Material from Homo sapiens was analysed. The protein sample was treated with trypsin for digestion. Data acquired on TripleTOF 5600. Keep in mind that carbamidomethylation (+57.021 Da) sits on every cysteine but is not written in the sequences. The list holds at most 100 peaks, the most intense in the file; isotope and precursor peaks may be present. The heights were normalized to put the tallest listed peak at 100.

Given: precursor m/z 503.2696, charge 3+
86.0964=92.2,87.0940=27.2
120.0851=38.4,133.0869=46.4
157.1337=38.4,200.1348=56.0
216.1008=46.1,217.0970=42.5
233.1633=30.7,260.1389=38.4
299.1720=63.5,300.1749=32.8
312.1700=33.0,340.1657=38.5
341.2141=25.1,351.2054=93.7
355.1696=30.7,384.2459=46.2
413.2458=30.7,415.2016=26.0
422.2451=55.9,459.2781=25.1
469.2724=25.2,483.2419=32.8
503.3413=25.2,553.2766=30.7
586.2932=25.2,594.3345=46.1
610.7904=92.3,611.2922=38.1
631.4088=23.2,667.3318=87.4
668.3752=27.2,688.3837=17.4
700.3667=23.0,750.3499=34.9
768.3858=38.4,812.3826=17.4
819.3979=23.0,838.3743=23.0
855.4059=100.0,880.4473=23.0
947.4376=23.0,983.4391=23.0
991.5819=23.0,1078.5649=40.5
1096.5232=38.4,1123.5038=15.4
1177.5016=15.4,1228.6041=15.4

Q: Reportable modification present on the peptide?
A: No reportable modification.

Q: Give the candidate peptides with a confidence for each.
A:
1. ALNILQSTNMAFGK	very strong, 99%

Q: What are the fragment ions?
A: y8 at 855.4059, y3 at 351.2054, immonium L/I at 86.0964, y6 at 667.3318, b3 at 299.1720, y4 at 422.2451, y10-18 at 1078.5649, a2 at 157.1337, y7 at 768.3858, y7-18 at 750.3499, y9-18^2+ at 483.2419, y5 at 553.2766, y8-17 at 838.3743

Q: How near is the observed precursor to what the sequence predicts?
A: Since the calculated m/z is 503.2694, the error works out to +0.3 ppm.

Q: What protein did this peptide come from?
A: Replication factor C subunit 5 (RFC5, P40937), residues 216 to 229.